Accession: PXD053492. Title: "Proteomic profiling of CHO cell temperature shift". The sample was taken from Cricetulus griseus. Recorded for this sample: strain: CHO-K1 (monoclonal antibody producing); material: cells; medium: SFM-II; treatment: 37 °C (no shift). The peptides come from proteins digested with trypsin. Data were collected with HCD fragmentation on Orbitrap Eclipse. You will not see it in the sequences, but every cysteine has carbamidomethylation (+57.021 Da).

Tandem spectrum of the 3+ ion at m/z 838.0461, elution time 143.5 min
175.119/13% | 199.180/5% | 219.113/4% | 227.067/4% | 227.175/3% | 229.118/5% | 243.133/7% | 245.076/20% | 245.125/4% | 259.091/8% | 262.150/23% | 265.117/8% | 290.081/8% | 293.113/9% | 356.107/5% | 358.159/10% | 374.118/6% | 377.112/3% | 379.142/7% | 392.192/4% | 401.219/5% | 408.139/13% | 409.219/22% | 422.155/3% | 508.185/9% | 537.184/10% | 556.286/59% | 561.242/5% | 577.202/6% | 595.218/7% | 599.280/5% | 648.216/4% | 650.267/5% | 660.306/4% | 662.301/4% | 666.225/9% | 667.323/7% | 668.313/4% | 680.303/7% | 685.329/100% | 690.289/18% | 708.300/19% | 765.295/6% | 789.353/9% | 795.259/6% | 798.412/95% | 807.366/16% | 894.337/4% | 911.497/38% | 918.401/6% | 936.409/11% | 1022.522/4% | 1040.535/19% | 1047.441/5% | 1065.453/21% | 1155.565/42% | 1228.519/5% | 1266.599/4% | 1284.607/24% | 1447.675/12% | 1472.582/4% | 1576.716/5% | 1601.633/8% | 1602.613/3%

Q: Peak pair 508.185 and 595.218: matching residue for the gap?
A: With a residue mass of 87.032, serine (S) matches the gap of 87.033.

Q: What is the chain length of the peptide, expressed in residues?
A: Residue count: 20.

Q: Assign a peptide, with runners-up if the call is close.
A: FACESIVEEYEDELIEFFSR
Confidence: very high
Alternatives: none close

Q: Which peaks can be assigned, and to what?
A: 175.12 y1, 199.18 LI-CO internal, 219.11 b2, 227.07 ED-H2O internal, 227.18 LI internal, 229.12 VE internal, 243.13 EL internal, 245.08 ED internal, 245.13 y2-NH3, 259.09 EE internal, 262.15 y2, 265.12 EY-CO internal, 290.08 CE internal, 293.11 EY internal, 356.11 EDE-H2O internal, 358.16 VEE internal, 374.12 EDE internal, 377.11 CES internal, 379.14 b3, 392.19 y3-NH3, 408.14 YED internal, 409.22 y3, 422.16 EEY internal, 508.19 b4, 537.18 EYED internal, 556.29 y4, 577.20 b5-H2O, 595.22 b5, 667.32 y5-H2O, 680.30 a6, 685.33 y5, 690.29 b6-H2O, 708.30 b6, 789.35 b7-H2O, 798.41 y6, 807.37 b7, 911.50 y7, 918.40 b8-H2O, 936.41 b8, 1022.52 y8-H2O, 1040.54 y8, 1047.44 b9-H2O, 1065.45 b9, 1155.57 y9, 1228.52 b10, 1266.60 y10-H2O, 1284.61 y10, 1447.68 y11, 1472.58 b12, 1576.72 y12, 1601.63 b13

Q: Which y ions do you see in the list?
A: y1, y2, y3, y4, y5, y6, y7, y8, y9, y10, y11 and y12.

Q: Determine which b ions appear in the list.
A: b2, b3, b4, b5, b6, b7, b8, b9, b10, b12 and b13.

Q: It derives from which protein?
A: Canopy FGF signaling regulator 2 (Cnpy2, G3HRP2), residues 135 to 154.